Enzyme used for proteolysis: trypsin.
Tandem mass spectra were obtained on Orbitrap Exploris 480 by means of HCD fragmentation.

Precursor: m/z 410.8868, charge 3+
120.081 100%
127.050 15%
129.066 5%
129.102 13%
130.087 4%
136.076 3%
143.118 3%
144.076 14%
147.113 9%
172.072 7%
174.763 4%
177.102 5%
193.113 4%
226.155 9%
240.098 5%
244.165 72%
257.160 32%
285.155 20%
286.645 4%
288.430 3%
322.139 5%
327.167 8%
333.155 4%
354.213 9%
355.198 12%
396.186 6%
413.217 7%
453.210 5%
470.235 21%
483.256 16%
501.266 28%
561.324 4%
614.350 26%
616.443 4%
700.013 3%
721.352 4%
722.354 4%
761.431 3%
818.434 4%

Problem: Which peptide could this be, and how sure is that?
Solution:
1. (cam)-NLQGFLEQPK - probable, 90%

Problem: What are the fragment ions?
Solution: imm. F 120.081 | y1-H2O 129.102 | y1-NH3 130.087 | a1 144.076 | y1 147.113 | b1 172.072 | y2-H2O 226.155 | y2 244.165 | a2 257.160 | b2 285.155 | int(QGF) 333.155 | y3-H2O 354.213 | y3-NH3 355.198 | b3-NH3 396.186 | b3 413.217 | b4-NH3 453.210 | b4 470.235 | y4-H2O 483.256 | y4 501.266 | y5 614.350 | y7 818.434

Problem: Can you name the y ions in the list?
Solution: y1, y2, y4, y5 and y7.